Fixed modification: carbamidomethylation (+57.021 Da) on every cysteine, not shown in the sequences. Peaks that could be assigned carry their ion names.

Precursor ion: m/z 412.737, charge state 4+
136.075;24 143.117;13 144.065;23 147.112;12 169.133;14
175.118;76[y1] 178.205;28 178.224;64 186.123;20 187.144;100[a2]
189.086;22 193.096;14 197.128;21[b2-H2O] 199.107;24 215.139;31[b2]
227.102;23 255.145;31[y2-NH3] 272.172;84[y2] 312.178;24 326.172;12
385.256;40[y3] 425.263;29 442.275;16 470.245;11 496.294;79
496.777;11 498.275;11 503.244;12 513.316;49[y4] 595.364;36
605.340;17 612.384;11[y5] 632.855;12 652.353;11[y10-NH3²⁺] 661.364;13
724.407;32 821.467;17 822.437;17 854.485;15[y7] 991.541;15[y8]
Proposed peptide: ITLSK(gg)HQNVQLPR 99%
Explained intensity: 43%; Backbone bonds with an ion: 8 of 12; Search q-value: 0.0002; Observed mass: 1646.919 Da; Order not shown by the fragments: I1-T2, L3-K5, Q7-N8

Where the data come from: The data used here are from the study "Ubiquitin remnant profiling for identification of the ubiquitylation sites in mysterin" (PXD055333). The sample is from Homo sapiens. The sample: strain: HEK293T; material: cells; genotype: mysterin RZ finger mutant (H4509A) overexpression; extract: K-ε-GG ubiquitin remnant peptide enrichment. Peptides were generated by digestion with trypsin. The spectra come from Orbitrap Fusion Lumos, and fragmentation was by HCD.